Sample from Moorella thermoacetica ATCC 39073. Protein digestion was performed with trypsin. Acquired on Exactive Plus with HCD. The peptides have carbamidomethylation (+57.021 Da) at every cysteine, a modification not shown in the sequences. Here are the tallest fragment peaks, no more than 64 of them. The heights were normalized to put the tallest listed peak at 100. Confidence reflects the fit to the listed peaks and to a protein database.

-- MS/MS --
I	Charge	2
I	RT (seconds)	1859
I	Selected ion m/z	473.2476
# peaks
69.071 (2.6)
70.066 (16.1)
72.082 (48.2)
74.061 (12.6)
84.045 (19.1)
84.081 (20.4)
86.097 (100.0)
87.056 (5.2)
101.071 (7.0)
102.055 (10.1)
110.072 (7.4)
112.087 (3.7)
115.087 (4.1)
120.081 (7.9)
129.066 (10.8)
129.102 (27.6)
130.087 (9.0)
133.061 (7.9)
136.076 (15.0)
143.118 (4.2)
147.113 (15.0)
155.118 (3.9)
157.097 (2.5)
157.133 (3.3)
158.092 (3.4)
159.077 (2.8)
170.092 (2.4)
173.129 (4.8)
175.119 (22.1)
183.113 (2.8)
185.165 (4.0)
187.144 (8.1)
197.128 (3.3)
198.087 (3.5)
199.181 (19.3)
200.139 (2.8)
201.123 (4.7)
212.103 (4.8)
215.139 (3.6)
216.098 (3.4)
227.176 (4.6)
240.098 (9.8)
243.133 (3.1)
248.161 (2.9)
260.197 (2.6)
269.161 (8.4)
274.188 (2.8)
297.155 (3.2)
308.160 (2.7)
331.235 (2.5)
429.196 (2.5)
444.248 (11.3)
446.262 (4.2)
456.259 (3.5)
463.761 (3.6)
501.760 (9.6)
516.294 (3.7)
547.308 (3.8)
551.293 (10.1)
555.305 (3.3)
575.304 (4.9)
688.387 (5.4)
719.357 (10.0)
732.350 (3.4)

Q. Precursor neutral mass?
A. First m/z − 1.00728, then × 2: 944.481 Da.

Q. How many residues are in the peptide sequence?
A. Length: 8 residues.

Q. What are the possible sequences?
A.
1. EQLEDAIK: 0.99

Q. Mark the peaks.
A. 84.05: immonium E-18 | 84.08: immonium K-17 | 86.10: immonium L/I | 101.07: immonium Q | 102.06: a1 | 129.10: y1-18 | 130.09: y1-17 | 147.11: y1 | 240.10: b2-18 | 260.20: y2 | 331.24: y3 | 429.20: LEDA internal | 446.26: y4 | 575.30: y5 | 688.39: y6

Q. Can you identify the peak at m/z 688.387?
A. The annotation at m/z 688.387 is y6, which stands for the last 6 residues (LEDAIK), charge 1+.

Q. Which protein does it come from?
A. Elongation factor P (efp, Q2RI92), residues 96 to 103.